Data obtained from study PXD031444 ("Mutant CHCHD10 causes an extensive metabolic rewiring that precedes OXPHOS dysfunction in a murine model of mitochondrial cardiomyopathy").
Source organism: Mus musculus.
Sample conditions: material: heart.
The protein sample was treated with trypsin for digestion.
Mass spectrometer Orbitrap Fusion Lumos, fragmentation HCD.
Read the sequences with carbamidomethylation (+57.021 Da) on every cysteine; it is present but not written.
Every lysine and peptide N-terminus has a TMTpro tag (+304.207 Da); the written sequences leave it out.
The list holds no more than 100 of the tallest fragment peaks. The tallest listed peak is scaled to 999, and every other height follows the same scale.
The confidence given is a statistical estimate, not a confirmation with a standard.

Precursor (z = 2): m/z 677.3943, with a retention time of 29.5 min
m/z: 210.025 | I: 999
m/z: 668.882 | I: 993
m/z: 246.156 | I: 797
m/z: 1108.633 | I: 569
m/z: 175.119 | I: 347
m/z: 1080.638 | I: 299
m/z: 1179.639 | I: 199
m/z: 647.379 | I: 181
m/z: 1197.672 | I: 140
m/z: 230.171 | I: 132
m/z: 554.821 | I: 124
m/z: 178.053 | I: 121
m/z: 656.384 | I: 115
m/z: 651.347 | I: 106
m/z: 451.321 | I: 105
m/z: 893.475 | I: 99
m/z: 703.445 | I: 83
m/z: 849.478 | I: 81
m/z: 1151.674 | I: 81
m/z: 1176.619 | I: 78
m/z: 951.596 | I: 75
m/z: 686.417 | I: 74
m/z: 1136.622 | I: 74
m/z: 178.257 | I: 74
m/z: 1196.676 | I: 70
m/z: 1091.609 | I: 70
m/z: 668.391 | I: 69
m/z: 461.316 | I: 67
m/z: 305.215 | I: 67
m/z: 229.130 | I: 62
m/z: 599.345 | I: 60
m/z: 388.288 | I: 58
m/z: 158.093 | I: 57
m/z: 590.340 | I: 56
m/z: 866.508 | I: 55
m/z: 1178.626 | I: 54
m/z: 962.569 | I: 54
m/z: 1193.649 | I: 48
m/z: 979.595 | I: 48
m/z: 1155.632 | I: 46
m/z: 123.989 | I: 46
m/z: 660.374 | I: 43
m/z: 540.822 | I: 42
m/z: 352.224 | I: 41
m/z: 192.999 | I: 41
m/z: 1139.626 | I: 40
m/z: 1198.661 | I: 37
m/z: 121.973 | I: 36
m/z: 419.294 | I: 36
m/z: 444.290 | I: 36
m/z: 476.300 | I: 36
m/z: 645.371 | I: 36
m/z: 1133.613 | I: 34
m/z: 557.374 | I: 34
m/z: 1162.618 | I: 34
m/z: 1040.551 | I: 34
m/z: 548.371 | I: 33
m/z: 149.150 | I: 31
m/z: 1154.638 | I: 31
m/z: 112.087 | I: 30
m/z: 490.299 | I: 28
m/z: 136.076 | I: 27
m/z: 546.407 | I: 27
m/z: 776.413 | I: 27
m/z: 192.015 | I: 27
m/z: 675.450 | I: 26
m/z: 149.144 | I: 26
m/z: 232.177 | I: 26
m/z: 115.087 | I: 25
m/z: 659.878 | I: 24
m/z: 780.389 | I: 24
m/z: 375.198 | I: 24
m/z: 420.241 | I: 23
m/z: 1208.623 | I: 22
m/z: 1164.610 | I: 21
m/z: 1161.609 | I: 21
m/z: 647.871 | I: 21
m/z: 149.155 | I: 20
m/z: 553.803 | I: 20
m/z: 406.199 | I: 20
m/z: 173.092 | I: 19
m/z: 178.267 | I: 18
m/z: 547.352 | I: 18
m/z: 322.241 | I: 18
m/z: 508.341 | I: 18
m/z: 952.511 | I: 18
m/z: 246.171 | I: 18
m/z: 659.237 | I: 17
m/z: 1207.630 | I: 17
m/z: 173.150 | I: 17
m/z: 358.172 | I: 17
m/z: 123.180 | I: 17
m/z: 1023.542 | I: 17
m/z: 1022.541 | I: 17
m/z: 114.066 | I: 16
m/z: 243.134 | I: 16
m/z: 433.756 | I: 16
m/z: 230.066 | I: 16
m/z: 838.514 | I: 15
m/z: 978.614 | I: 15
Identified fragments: 175.119 (y1), 246.156 (y2), 375.198 (y3), 651.347 (y5), 780.389 (y6), 893.475 (y7), 461.316 (b1), 703.445 (b3), 866.508 (b4), 433.756 (b4++), 979.595 (b5), 490.299 (b5++), 1108.633 (b6), 554.821 (b6++), 590.340 (b7++), 158.093 (y1-NH3), 229.130 (y2-NH3), 358.172 (y3-NH3), 557.374 (b2-NH3), 686.417 (b3-NH3), 849.478 (b4-NH3), 962.569 (b5-NH3), 1091.609 (b6-NH3), 546.407 (a2), 675.450 (a3), 838.514 (a4), 951.596 (a5), 1080.638 (a6), 668.391 (precursor-H2O++), 668.882 (precursor-NH3++), 243.134 (int. IE), 406.199 (int. IEY), 112.087 (Imm-R-NH3), 136.076 (Imm-Y), 305.215 (cleaved tag)
Sequences that fit: {"RIEYIEAR": "confident, 99%"}
Monoisotopic mass: 1352.7737 Da
Error: +0.3 ppm
Cleavages seen: 7 of 7
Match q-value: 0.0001
Source protein: Protein BRICK1 (Brk1, Q91VR8)
Taxon: Mus musculus
Observed mass: 1352.774 Da